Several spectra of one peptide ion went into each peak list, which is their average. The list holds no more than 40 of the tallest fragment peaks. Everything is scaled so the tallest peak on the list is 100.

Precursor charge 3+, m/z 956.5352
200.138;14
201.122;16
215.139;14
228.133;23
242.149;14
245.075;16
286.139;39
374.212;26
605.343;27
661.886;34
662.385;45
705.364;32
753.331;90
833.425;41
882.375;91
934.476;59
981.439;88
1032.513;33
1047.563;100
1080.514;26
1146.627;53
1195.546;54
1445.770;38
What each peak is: 374.212 is y3 | 705.364 is y6 | 833.425 is y7 | 934.476 is y8 | 1047.563 is y9 | 1146.627 is y10 | 1445.770 is y13 | 662.385 is b12++ | 215.139 is internal-IT | 242.149 is internal-QL | 286.139 is internal-VGE
Putative peptide: VAVEKVDQLIN[Deamidated]LVGELVITQSMLAQR (fairly high)
Calculated monoisotopic mass: 2866.5838 Da
Share of listed intensity explained: 47%
Protein match: Chemotaxis protein CheA (cheA, P07363)
Residues: 266-291
Order taken from the database: V1-L12, G14-L16, S21-L23, A24-R26

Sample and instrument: Source organism: Escherichia coli. Fragmented using HCD.